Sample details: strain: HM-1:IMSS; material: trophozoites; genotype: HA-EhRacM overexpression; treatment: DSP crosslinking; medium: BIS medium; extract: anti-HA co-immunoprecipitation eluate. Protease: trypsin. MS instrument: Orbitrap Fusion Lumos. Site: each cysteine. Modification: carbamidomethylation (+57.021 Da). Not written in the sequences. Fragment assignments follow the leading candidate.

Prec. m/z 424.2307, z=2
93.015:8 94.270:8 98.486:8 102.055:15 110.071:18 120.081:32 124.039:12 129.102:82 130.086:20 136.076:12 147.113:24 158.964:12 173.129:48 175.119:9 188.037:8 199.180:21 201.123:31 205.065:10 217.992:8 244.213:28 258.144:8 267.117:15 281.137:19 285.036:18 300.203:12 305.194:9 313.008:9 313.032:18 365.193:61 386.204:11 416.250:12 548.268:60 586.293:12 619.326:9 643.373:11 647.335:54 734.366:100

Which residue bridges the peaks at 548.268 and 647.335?
The step is 99.067; valine (V) has residue mass 99.068 and matches it.

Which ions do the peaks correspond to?
147.113 is y1 +K | 548.268 is y5 | 647.335 is y6 +V | 734.366 is y7 +S | 201.123 is b2 +IS | 129.102 is y1-18 | 130.086 is y1-17 | 258.144 is y2-18 | 386.204 is y3-18 | 173.129 is a2 | 102.055 is immonium E

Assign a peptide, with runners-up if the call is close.
ISVGSQEK 0.98

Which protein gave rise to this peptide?
Dynamin-1-like protein, putative (EHI_013180, C4LX84), residues 141 to 148.

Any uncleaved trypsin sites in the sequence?
None were missed.

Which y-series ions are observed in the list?
y1, y5, y6 and y7.